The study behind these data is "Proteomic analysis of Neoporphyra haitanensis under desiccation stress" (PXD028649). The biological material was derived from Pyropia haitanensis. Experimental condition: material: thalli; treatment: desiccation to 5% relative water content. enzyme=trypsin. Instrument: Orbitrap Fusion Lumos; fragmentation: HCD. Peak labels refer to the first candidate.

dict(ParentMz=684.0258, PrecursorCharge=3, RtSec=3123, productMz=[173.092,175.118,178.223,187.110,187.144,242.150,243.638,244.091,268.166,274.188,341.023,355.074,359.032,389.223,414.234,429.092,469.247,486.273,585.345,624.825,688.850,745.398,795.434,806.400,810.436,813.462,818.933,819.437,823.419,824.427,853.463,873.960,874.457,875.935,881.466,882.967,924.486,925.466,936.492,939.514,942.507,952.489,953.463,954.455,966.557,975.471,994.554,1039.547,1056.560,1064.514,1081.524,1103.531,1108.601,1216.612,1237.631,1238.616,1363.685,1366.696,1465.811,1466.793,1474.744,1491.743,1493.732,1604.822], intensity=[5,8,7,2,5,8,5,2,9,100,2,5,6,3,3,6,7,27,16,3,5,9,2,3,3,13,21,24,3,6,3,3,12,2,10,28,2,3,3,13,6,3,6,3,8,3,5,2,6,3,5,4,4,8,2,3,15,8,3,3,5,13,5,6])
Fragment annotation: -
Ranked matches: no peptide assigned